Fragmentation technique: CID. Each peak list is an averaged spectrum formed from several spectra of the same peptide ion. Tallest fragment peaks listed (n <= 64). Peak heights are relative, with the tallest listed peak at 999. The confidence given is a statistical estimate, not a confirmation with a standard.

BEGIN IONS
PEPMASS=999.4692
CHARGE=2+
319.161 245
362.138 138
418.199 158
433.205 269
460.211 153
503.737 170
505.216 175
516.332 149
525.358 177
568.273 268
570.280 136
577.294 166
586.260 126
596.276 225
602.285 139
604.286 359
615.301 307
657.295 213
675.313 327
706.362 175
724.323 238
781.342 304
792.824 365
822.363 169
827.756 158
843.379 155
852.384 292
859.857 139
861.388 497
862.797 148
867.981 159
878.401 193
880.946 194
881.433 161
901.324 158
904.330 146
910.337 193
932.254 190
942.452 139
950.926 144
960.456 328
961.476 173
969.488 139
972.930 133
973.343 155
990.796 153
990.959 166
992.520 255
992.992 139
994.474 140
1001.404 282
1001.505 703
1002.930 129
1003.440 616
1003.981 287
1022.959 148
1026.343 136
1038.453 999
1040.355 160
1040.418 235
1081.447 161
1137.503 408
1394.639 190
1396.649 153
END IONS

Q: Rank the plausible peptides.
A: SAGTSTVAWVGEAGGAYNSGR
Estimated probability: 99%

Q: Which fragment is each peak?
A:
y3	319.161
y4	433.205
y5	596.276
y7	724.323
y8	781.342
y9	852.384
y11	1038.453
y12	1137.503
y14	1394.639
b6	505.216
b7	604.286
b8	675.313
b9	861.388
b10	960.456
b7-H2O	586.260
b8-H2O	657.295
b9-H2O	843.379
b10-H2O	942.452
p-NH3 2+	990.959
b10 isotope	961.476